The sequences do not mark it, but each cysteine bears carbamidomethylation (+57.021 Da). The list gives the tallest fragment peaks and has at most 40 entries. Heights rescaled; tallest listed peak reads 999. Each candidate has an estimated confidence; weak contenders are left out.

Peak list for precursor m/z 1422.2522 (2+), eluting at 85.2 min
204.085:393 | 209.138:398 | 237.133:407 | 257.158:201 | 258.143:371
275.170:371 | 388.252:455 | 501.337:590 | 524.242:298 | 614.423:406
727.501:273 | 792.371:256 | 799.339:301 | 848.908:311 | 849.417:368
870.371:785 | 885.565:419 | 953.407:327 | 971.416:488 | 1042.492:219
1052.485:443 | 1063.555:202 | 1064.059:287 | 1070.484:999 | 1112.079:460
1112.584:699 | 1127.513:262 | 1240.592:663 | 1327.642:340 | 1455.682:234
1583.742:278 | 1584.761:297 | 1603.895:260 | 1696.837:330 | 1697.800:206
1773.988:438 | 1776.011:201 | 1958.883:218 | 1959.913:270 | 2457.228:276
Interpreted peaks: 275.17 [y2 +QK], 388.25 [y3 +L], 501.34 [y4 +L], 614.42 [y5 +L], 727.50 [y6 +L], 885.57 [y8 +SA], 1603.90 [y14], 1773.99 [y16 +GL], 237.13 [b2 +HV], 524.24 [b5 +GTE], 799.34 [b8 +GSM], 870.37 [b9 +A], 971.42 [b10 +T], 1070.48 [b11 +V], 1127.51 [b12 +G], 1240.59 [b13 +L], 1455.68 [b15 +SQ], 1583.74 [b16 +Q], 792.37 [b16++], 1696.84 [b17 +L], 848.91 [b17++], 257.16 [y2-H2O], 258.14 [y2-NH3], 953.41 [b10-H2O], 1052.49 [b11-H2O], 209.14 [a2], 1042.49 [a11], 849.42 [b17++ isotope]
Match: HVGTEGSMATVGLSQQLFDSALLLLQK (0.99)
Modifications: none; Calculated mass: 2842.4899 Da; Precursor error: -0.0 ppm; Share of listed intensity explained: 74%; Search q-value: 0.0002; Species: Homo sapiens; Neutral mass: 2842.490 Da; Order taken from the database: H1-V2, G3-E5, G6-M8, S14-Q15, F18-D19, S20-A21, Q26-K27

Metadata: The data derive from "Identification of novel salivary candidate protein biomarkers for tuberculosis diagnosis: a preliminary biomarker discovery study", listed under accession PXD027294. The specimen is from Homo sapiens. Salivary proteins methanol/chloroform precipitated, FASP trypsin digestion, C18 desalting; nanoLC C18 (60 min 6-40% acetonitrile gradient) on Q Exactive Orbitrap, top-10 data-dependent acquisition, positive mode. Peptides were produced with trypsin as the protease. Instrument and fragmentation method: Q Exactive, HCD.